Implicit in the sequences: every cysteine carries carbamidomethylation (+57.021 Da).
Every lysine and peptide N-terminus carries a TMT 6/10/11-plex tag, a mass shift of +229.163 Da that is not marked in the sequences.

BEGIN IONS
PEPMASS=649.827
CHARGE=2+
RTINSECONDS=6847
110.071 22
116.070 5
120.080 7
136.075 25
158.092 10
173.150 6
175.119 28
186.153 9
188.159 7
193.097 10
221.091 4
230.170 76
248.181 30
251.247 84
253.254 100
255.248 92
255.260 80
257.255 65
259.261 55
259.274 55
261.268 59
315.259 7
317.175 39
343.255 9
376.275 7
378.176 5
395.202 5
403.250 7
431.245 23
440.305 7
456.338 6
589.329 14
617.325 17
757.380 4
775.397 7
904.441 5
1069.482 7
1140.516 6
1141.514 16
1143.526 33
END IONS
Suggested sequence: GGSWWTGYR, 0.90
Mods: only the fixed ones | Theoretical neutral mass: 1297.6407 Da | Cleavages seen: 4 of 8 | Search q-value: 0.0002 | Organism: Mytilus galloprovincialis | Measured neutral mass: 1297.639 Da | Residues the ladder does not order: G1-S3, W5-T6, G7-Y8
Peak assignments: imm(Y) at 136.08; y(1)-NH3 at 158.09; y(1) at 175.12; whole tag at 230.17; y(3)-NH3 at 378.18; y(3) at 395.20; a(3) at 403.25; b(3) at 431.25; a(4) at 589.33; b(4) at 617.33; b(6) at 904.44

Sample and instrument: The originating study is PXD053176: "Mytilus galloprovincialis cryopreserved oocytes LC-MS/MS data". Species of origin: Mytilus galloprovincialis. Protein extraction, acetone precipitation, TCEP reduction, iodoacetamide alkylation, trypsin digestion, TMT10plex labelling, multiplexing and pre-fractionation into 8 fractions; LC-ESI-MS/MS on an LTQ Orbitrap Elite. Experimental condition: material: oocytes; multiplexed conditions: seawater control, DMSO 1.5 M, ethylene glycol 1.5 M, each cryoprotectant with flash freezing or monitored slow freezing; fraction: 7. Proteins were subjected to digestion with trypsin. Mass spectrometer used: LTQ Orbitrap Elite.